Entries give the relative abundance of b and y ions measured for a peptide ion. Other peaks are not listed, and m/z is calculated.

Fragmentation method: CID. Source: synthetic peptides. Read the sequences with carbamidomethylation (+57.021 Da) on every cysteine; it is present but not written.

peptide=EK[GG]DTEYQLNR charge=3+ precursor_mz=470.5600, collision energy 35
402.246 = 100 [y(3)]; 347.188 = 77 [y(5)++];
530.305 = 64 [y(4)]; 504.717 = 38 [b(7)++];
289.162 = 31 [y(2)]; 440.688 = 22 [b(6)++];
693.368 = 21 [y(5)]; 717.305 = 19 [b(5)];
561.259 = 18 [b(8)++]; 265.656 = 14 [y(4)++];
487.215 = 11 [b(3)]; 359.156 = 4 [b(5)++];
519.746 = 4 [y(8)++]; 880.368 = 4 [b(6)];
175.119 = 3 [y(1)]; 372.188 = 3 [b(2)];
201.627 = 2 [y(3)++]; 411.709 = 2 [y(6)++];
618.281 = 2 [b(9)++]; 462.233 = 1 [y(7)++]

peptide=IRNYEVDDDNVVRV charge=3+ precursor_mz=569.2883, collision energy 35
667.305 = 100 [b(11)++]; 373.256 = 67 [y(3)];
794.889 = 47 [b(13)++]; 716.839 = 42 [b(12)++];
617.770 = 33 [b(10)++]; 560.749 = 28 [b(9)++];
775.410 = 28 [b(6)]; 274.187 = 21 [y(2)];
547.299 = 20 [b(4)]; 503.235 = 19 [b(8)++];
445.722 = 17 [b(7)++]; 515.762 = 16 [y(9)++];
676.341 = 16 [b(5)]; 388.208 = 15 [b(6)++];
472.324 = 15 [y(4)]; 586.367 = 13 [y(5)];
701.394 = 9 [y(6)]; 466.228 = 8 [y(8)++];
931.448 = 8 [y(8)]; 796.887 = 7 [y(13)++];
816.421 = 7 [y(7)]; 338.674 = 6 [b(5)++];
408.714 = 6 [y(7)++]; 718.836 = 6 [y(12)++];
661.815 = 5 [y(11)++]; 890.437 = 5 [b(7)];
293.687 = 3 [y(5)++]; 270.192 = 2 [b(2)];
351.201 = 2 [y(6)++]; 384.235 = 2 [b(3)];
187.132 = 1 [y(3)++]; 580.283 = 1 [y(10)++];
1005.464 = 1 [b(8)]; 1120.491 = 1 [b(9)];
1234.533 = 1 [b(10)]

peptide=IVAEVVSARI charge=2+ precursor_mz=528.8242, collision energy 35
463.277 = 100 [b(9)++]; 844.489 = 51 [y(8)];
545.341 = 37 [y(5)]; 446.272 = 26 [y(4)];
512.308 = 22 [b(5)]; 611.376 = 18 [b(6)];
644.409 = 17 [y(6)]; 213.160 = 16 [b(2)];
413.239 = 14 [b(4)]; 359.240 = 13 [y(3)];
773.452 = 10 [y(7)]; 925.547 = 8 [b(9)];
288.203 = 6 [y(2)]; 284.197 = 5 [b(3)];
698.408 = 5 [b(7)]; 422.748 = 4 [y(8)++];
769.445 = 3 [b(8)]; 472.282 = 1 [y(9)++];
943.557 = 1 [y(9)]

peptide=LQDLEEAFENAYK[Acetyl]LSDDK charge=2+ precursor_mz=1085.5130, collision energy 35
1371.643 = 100 [y(11)]; 1224.574 = 81 [y(10)];
747.388 = 74 [y(6)]; 910.452 = 65 [y(7)];
1095.532 = 56 [y(9)]; 1442.680 = 54 [y(12)];
1571.722 = 52 [y(13)]; 577.283 = 46 [y(5)];
981.489 = 38 [y(8)]; 1593.743 = 35 [b(13)];
1706.827 = 33 [b(14)]; 464.199 = 31 [y(4)];
1075.494 = 31 [b(9)]; 1260.574 = 31 [b(11)];
1423.638 = 26 [b(12)]; 1700.765 = 25 [y(14)];
946.452 = 19 [b(8)]; 728.346 = 17 [b(6)];
799.383 = 17 [b(7)]; 1928.876 = 13 [y(16)];
1189.537 = 12 [b(10)]; 377.167 = 9 [y(3)];
599.304 = 9 [b(5)]; 1793.859 = 9 [b(15)];
954.947 = 7 [b(16)++]; 1908.886 = 7 [b(16)];
357.177 = 5 [b(3)]; 470.261 = 5 [b(4)];
1012.460 = 5 [b(17)++]; 1813.849 = 5 [y(15)];
686.325 = 4 [y(11)++]; 964.942 = 4 [y(16)++];
1028.971 = 4 [y(17)++]; 797.375 = 3 [b(13)++];
897.433 = 3 [b(15)++]; 548.269 = 2 [y(9)++];
786.365 = 2 [y(13)++]

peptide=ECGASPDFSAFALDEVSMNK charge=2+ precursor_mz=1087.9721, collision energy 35
1670.773 = 100 [y(15)]; 1311.625 = 62 [y(12)];
1006.487 = 58 [y(9)]; 1153.556 = 47 [y(10)];
822.366 = 46 [y(7)]; 935.450 = 40 [y(8)];
835.890 = 34 [y(15)++]; 1224.593 = 31 [y(11)];
479.228 = 30 [y(4)]; 1458.693 = 26 [y(13)];
879.406 = 24 [y(16)++]; 707.339 = 23 [y(6)];
1757.805 = 22 [y(16)]; 1353.578 = 17 [b(13)];
864.319 = 16 [b(8)]; 1023.451 = 16 [y(19)++];
943.435 = 14 [y(18)++]; 578.297 = 11 [y(5)];
1696.716 = 11 [b(16)]; 505.171 = 10 [b(5)];
1022.388 = 10 [b(10)]; 1169.457 = 10 [b(11)];
1468.605 = 10 [b(14)]; 1240.494 = 8 [b(12)];
914.925 = 6 [y(17)++]; 951.351 = 6 [b(9)];
1885.864 = 5 [y(18)]; 717.251 = 4 [b(7)];
787.364 = 4 [y(14)++]; 1914.788 = 4 [b(18)];
392.196 = 3 [y(3)]; 418.139 = 3 [b(4)];
1573.720 = 3 [y(14)]; 1597.647 = 3 [b(15)];
1783.748 = 3 [b(17)]; 577.282 = 2 [y(10)++];
602.224 = 2 [b(6)]; 656.316 = 2 [y(12)++];
612.800 = 1 [y(11)++]; 1828.842 = 1 [y(17)]

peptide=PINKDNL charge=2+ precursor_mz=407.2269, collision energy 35
603.310 = 100 [y(5)]; 211.144 = 23 [b(2)];
341.680 = 18 [b(6)++]; 716.394 = 18 [y(6)];
325.187 = 8 [b(3)]; 568.309 = 8 [b(5)];
489.267 = 5 [y(4)]; 358.701 = 4 [y(6)++];
682.352 = 4 [b(6)]; 246.145 = 3 [y(2)];
361.172 = 2 [y(3)]; 453.282 = 2 [b(4)];
132.102 = 1 [y(1)]

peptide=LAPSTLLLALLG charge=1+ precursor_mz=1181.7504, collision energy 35
1106.718 = 100 [b(11)]; 993.634 = 64 [b(10)];
880.550 = 21 [b(9)]; 809.513 = 9 [b(8)];
696.429 = 4 [b(7)]; 997.629 = 4 [y(10)];
1068.666 = 1 [y(11)]

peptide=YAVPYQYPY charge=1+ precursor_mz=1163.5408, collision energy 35
830.372 = 100 [y(6)]; 885.414 = 100 [b(7)];
722.351 = 18 [b(6)]; 929.440 = 13 [y(7)];
442.197 = 3 [y(3)]; 982.467 = 3 [b(8)];
570.256 = 2 [y(4)]; 594.292 = 2 [b(5)]

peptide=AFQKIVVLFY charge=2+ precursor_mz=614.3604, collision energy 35
523.823 = 100 [b(9)++]; 899.571 = 82 [b(8)];
786.487 = 71 [b(7)]; 687.419 = 70 [b(6)];
329.150 = 67 [y(2)]; 541.302 = 48 [y(4)];
442.234 = 35 [y(3)]; 1046.640 = 30 [b(9)];
588.350 = 11 [b(5)]; 450.289 = 9 [b(8)++];
182.081 = 7 [y(1)]; 640.370 = 7 [y(5)];
505.308 = 6 [y(8)++]; 1009.608 = 6 [y(8)];
881.549 = 5 [y(7)]; 475.266 = 4 [b(4)];
219.113 = 3 [b(2)]; 347.171 = 3 [b(3)];
441.278 = 3 [y(7)++]; 578.842 = 2 [y(9)++];
753.455 = 2 [y(6)]

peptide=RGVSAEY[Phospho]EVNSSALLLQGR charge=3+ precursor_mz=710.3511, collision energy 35
828.885 = 100 [b(15)++]; 885.427 = 81 [b(16)++];
473.283 = 64 [y(4)]; 949.456 = 64 [b(17)++];
772.343 = 50 [b(14)++]; 360.199 = 34 [y(3)];
586.367 = 33 [y(5)]; 699.451 = 29 [y(6)];
636.766 = 28 [b(11)++]; 829.893 = 19 [y(14)++];
593.250 = 14 [b(10)++]; 770.488 = 13 [y(7)];
232.140 = 10 [y(2)]; 972.382 = 10 [b(8)];
977.967 = 10 [b(18)++]; 857.520 = 9 [y(8)];
1071.451 = 9 [b(9)]; 536.229 = 7 [b(9)++];
680.282 = 6 [b(12)++]; 715.801 = 6 [b(13)++];
944.552 = 6 [y(9)]; 1058.595 = 6 [y(10)];
486.695 = 5 [b(8)++]; 958.462 = 5 [y(17)++];
472.780 = 3 [y(9)++]; 600.310 = 3 [b(6)];
1185.494 = 3 [b(10)]; 529.801 = 2 [y(10)++];
579.336 = 2 [y(11)++]; 765.372 = 2 [y(13)++];
843.340 = 2 [b(7)]; 908.927 = 2 [y(16)++];
313.198 = 1 [b(3)]; 350.229 = 1 [y(6)++];
643.857 = 1 [y(12)++]; 1272.526 = 1 [b(11)]